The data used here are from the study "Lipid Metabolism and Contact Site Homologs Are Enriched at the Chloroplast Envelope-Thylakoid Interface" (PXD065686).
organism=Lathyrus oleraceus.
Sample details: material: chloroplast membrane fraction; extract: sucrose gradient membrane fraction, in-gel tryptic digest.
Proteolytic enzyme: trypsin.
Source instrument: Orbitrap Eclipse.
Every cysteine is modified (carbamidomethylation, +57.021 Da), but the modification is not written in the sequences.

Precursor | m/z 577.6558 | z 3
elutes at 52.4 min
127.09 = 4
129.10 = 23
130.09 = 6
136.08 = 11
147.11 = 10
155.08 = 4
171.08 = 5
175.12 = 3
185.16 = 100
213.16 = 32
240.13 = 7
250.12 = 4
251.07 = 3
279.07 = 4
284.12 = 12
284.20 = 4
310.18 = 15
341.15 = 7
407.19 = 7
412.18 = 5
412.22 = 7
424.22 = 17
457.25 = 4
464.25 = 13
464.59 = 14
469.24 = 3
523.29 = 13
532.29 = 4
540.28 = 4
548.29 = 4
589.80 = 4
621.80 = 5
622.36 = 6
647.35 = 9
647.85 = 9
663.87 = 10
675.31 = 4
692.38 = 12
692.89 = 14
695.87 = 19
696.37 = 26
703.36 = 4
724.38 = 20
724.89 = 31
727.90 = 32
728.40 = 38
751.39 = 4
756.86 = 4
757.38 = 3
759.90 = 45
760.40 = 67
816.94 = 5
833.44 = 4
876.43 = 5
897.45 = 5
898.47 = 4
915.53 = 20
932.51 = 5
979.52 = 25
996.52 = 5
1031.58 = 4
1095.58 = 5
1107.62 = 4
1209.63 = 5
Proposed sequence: VIAGPGEKPM[Oxidation]IVVNYK [secure, 99%]
Mods: oxidation on M10 | Error: +1.1 ppm | Backbone bonds with an ion: 12 of 15 | Observed mass: 1729.946 Da | Order taken from the database: V1-I2, G6-E7, P9-M10
Fragment matches: {"147.11": "y1", "310.18": "y2", "424.22": "y3", "523.29": "y4", "622.36": "y5", "979.52": "y8", "1107.62": "y9", "647.35": "y11^2", "695.87": "y12^2", "724.38": "y13^2", "759.90": "y14^2", "213.16": "b2", "284.20": "b3", "996.52": "b10", "129.10": "y1-H2O", "130.09": "y1-NH3", "407.19": "y3-NH3", "915.53": "y8-CH4SO", "663.87": "y12-CH4SO^2", "692.38": "y13-CH4SO^2", "727.90": "y14-CH4SO^2", "751.39": "y14-NH3^2", "185.16": "a2", "127.09": "internal-GP-CO", "155.08": "internal-GP", "284.12": "internal-PGE", "341.15": "internal-GPGE", "412.22": "internal-PGEK", "457.25": "internal-PM[Oxidation]IV", "136.08": "imm(Y)", "647.85": "y11^2 iso1", "692.89": "y13-CH4SO^2 iso1", "696.37": "y12^2 iso1", "724.89": "y13^2 iso1", "728.40": "y14-CH4SO^2 iso1", "760.40": "y14^2 iso1"}